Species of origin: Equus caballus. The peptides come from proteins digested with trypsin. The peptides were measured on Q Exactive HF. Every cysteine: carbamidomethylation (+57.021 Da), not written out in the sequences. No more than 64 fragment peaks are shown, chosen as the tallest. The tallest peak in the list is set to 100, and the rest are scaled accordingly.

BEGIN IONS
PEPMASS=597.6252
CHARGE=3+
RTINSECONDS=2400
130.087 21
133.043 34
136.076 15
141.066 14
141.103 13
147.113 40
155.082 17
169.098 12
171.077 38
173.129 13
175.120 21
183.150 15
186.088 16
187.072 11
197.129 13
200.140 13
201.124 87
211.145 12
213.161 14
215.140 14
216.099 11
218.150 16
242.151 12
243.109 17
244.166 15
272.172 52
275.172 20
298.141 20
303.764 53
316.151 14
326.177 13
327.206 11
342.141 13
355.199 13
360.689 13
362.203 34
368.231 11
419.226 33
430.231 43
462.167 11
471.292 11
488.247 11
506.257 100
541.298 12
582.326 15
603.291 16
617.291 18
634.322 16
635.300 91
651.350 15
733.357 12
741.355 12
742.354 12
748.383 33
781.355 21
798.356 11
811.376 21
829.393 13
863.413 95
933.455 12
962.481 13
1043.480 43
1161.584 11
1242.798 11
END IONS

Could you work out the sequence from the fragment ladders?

Charge 3+ and m/z 597.6252 put the neutral mass of the precursor at 1789.854 Da.

y ladder (C-terminus first), start = water + proton (19.018):
y1 147.113: +128.095 = K
y2 218.150: +71.037 = A
y3 275.172: +57.022 = G
y4 362.203: +87.031 = S
y5 419.226: +57.023 = G
y6 506.257: +87.031 = S
y7 635.300: +129.043 = E
y8 748.383: +113.083 = L/I
y9 863.413: +115.030 = D
y10 962.481: +99.068 = V
What is left from the last y ion to MH+: 828.38 = a gap that this step does not resolve

b ions, from the N-terminus, starting at a proton (1.007):
b2 211.145: +210.138 = possibly L/I + P (order not shown)
b ion 582.326: +371.181 = a gap that this step does not resolve
b ion 742.354: +160.028 = C(+57.02)
b ion 829.393: +87.039 = S
b ion 1043.480: +214.087 = possibly D + V (order not shown)

From these steps alone: <210.138><371.181>CSVDLESGSGAK. L is written for L/I.

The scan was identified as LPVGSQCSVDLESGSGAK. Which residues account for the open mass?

The gap of 210.138 is LP, calculated 210.137.
The gap of 371.181 is VGSQ, calculated 371.180.
Total: 1789.852 Da calculated, 1789.854 Da from the precursor.

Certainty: confident
Labelled peaks: {"y(6)": 506.257, "y(9)": 863.413, "y(7)": 635.300, "y(2)-NH3": 201.124, "b(10)": 1043.480, "y(1)": 147.113, "y(4)": 362.203, "Imm-C(cam)": 133.043, "y(8)": 748.383, "y(5)": 419.226, "y(1)-NH3": 130.087, "b(8)-H2O": 811.376, "y(3)": 275.172, "y(7)-H2O": 617.291, "y(2)": 218.150, "b(6)": 582.326, "a(2)": 183.150, "y(2)-H2O": 200.140, "y(10)": 962.481, "int(PV)": 197.129, "b(8)": 829.393, "b(2)": 211.145, "b(7)": 742.354, "int(SQ)": 216.099, "int(CSVD)": 462.167, "y(6)-H2O": 488.247}